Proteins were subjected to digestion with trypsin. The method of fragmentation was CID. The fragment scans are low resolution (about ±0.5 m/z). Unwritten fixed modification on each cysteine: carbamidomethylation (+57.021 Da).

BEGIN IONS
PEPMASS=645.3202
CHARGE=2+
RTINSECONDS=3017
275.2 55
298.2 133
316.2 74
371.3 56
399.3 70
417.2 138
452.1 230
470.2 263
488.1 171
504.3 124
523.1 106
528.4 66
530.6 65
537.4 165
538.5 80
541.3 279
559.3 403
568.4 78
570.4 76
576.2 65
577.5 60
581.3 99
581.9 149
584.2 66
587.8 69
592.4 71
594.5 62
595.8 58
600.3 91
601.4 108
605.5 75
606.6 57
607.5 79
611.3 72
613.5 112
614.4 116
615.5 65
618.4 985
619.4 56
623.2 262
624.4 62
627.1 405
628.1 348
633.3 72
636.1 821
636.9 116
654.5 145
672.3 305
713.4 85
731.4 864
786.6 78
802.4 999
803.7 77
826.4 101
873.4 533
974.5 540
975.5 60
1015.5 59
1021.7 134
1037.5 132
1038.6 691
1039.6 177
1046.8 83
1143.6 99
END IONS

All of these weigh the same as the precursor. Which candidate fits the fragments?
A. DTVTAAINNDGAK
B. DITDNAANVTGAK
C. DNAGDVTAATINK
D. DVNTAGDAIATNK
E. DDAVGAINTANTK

A.

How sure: 0.99
Fragment annotation: [(275.2, "y(3)"), (298.2, "b(3)-H2O"), (316.2, "b(3)"), (399.3, "b(4)-H2O"), (417.2, "b(4)"), (470.2, "b(5)-H2O"), (488.1, "b(5) or y(10)++"), (504.3, "y(5)"), (537.4, "y(11)++"), (541.3, "b(6)-H2O"), (559.3, "b(6)"), (587.8, "y(12)++"), (600.3, "y(6)-H2O"), (601.4, "y(6)-NH3"), (618.4, "y(6)"), (619.4, "y(6) 13C"), (636.1, "parent-H2O++"), (672.3, "b(7)"), (713.4, "y(7)-H2O"), (731.4, "y(7)"), (802.4, "y(8)"), (873.4, "y(9)"), (974.5, "y(10)"), (975.5, "y(10) 13C"), (1015.5, "b(10)"), (1143.6, "b(12)")]